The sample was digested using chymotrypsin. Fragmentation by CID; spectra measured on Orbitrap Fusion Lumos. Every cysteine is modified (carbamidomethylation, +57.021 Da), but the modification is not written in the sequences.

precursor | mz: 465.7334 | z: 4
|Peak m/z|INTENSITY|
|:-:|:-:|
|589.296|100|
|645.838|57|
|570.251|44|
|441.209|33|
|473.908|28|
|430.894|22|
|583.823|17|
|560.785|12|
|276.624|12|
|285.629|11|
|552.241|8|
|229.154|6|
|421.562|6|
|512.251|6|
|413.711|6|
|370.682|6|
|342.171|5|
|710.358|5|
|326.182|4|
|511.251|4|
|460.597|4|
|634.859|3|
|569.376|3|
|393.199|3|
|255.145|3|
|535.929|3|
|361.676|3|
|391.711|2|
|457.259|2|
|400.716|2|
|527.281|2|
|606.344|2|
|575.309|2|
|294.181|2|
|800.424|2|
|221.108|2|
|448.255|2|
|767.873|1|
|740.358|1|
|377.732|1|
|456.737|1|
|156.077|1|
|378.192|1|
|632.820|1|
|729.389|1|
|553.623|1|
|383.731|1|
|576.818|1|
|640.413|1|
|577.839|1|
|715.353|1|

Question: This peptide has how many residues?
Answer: The peptide has 16 residues.

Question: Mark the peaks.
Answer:
y1: 156.077
y4++: 221.108
y2: 255.145
y5-H2O++: 276.624
y5++: 285.629
y3: 326.182
y6++: 342.171
y7-H2O++: 361.676
y7++: 370.682
b10+++: 393.199
b11+++: 430.894
y4: 441.209
b12+++: 473.908
b8++: 511.251
b13+++: 512.251
b14+++: 535.929
y5-H2O: 552.241
b9++: 560.785
y5: 570.251
b10++: 589.296
b11++: 645.838
b12++: 710.358
y7: 740.358
b13++: 767.873

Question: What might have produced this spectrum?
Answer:
#1 LEKRYSDEVGIEDAVH - 99%